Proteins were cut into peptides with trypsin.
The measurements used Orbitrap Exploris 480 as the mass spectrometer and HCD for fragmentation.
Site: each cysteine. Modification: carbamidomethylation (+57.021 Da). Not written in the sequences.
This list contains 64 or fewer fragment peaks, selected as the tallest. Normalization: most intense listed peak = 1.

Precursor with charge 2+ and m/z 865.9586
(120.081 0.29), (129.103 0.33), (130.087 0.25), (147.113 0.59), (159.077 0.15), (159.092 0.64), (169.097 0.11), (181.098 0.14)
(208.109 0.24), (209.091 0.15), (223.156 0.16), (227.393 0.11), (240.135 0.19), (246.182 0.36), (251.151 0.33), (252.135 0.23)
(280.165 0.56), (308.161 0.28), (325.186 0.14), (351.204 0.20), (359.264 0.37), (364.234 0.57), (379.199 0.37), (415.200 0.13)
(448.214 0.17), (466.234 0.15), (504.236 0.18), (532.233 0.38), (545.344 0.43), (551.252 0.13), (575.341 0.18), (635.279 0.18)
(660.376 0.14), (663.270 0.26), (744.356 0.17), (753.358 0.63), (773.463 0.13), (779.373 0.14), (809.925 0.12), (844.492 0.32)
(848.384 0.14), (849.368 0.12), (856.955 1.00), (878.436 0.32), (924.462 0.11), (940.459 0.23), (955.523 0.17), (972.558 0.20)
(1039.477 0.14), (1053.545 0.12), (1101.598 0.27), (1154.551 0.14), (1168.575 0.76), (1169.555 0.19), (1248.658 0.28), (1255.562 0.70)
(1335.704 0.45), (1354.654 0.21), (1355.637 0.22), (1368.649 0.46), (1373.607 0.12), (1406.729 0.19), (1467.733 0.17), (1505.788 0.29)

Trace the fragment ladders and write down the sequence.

Taking the precursor at m/z 865.9586 with its charge of 2+, we get a neutral mass of 1729.903 Da.

With water plus a proton (19.018) as the starting point, the y ladder from the C-terminus reads:
y1 147.113: +128.095 = K
y2 246.182: +99.069 = V
y3 359.264: +113.082 = L/I
y4 545.344: +186.080 = W
y5 660.376: +115.032 = D
y6 773.463: +113.087 = L/I
y7 844.492: +71.029 = A
y8 972.558: +128.066 = Q
y9 1101.598: +129.040 = E
y10 1248.658: +147.060 = F
y11 1335.704: +87.046 = S
y12 1406.729: +71.025 = A
y13 1505.788: +99.059 = V
Gap from the last y ion to MH+: 225.12 = a gap that fits P + Q (order open)

Result: {225.12}VASFEQALDWLVK, incomplete where a mass is shown. L stands for leucine or isoleucine, which have the same mass.

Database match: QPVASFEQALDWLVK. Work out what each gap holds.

225.12 Da is QP, whose residues add up to 225.111.
Calculated mass 1729.904 Da; observed 1729.903 Da.

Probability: 0.99
Matched peaks:
imm. F	120.081
y1-18	129.103
y1-17	130.087
y1	147.113
internal AS	159.077
imm. W	159.092
b2-18	208.109
b2-17	209.091
y2	246.182
b3-17	308.161
b3	325.186
y3	359.264
b4-17	379.199
internal LDW	415.200
b5-17	466.234
y4	545.344
y5	660.376
y6	773.463
y7	844.492
precursor-18^2	856.955
b9-18	940.459
y8-17	955.523
y8	972.558
b10-18	1053.545
y9	1101.598
b11-18	1168.575
b11-17	1169.555
y10	1248.658
y11	1335.704
b12-18	1354.654
b12-17	1355.637
y12	1406.729
b13-18	1467.733
y13	1505.788
Likely also present: IIHLTDDSFDTDVLK, charge 2, m/z 866.44; its peaks: b3 364.234, y5 575.341, y8 924.462, y11 1255.562, y12 1368.649